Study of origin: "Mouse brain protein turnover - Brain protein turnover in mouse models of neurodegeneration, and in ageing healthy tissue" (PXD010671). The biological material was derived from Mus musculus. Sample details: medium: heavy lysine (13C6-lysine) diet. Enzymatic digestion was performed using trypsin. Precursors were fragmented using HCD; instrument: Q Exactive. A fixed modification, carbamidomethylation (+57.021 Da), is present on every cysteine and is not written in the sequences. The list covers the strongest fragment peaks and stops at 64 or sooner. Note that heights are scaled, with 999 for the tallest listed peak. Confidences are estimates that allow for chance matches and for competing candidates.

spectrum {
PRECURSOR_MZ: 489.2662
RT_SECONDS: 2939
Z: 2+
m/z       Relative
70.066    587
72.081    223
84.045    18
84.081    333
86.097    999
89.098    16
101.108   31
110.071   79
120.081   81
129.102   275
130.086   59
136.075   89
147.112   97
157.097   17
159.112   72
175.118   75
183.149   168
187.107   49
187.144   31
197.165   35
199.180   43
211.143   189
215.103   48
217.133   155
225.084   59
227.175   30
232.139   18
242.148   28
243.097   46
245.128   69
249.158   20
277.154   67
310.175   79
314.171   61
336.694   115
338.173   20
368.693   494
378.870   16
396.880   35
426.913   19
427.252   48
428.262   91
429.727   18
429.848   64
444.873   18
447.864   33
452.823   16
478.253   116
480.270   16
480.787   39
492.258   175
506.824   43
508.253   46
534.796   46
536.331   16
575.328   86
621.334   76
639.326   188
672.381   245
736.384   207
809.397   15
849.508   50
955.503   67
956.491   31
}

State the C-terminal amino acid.
Arginine (R)

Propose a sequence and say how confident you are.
{"AGLPFGLM(ox)R": "probable, 90%"}

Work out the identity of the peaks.
y1 (175.118) | y4 (492.258) | y5 (639.326) | y6 (736.384) | y6(2+) (368.693) | b3 (242.148) | y4-CH4SO (428.262) | y5-CH4SO (575.328) | y6-CH4SO (672.381) | y6-CH4SO(2+) (336.694) | internal-LP-CO (183.149) | internal-LP (211.143) | internal-PF-CO (217.133) | internal-PF (245.128) | Imm-P (70.066) | Imm-L/I (86.097) | Imm-F (120.081)

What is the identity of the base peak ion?
The peak at m/z 86.097 is the ion Imm-L/I, which here means the immonium ion of leucine or isoleucine.

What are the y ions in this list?
y1, y4, y5 and y6.

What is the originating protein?
Adhesion G protein-coupled receptor L1 (Adgrl1, Q80TR1), residues 28 to 36.